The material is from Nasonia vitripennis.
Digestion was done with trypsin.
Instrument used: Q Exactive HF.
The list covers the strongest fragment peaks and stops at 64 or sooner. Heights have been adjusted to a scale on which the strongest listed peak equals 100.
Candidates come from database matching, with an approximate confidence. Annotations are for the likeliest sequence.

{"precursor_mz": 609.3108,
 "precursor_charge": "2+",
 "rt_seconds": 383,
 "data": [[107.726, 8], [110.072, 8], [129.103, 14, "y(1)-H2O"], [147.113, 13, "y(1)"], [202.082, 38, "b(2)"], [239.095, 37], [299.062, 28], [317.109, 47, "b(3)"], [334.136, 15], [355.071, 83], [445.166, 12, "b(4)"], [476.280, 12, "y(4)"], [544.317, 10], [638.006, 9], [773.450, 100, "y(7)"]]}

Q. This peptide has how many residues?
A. Residues: 11.

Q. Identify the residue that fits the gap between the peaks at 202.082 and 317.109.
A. Observed difference: 115.027. Matching residue: aspartate (D). Residue mass: 115.027.

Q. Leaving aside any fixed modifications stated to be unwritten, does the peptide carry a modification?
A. No, none.

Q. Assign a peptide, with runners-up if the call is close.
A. SNDQPTVSNKK
Probability correct: 99%
Could also be: none found

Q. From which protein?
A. V-SNARE coiled-coil homology domain-containing protein (100119212, A0A7M7HDV2), residues 16 to 26.

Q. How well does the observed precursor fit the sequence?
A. Theoretical m/z = 609.3097, thus error = +1.9 ppm.

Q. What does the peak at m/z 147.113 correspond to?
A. m/z 147.113 represents y(1), namely the last residue (K), charge 1+.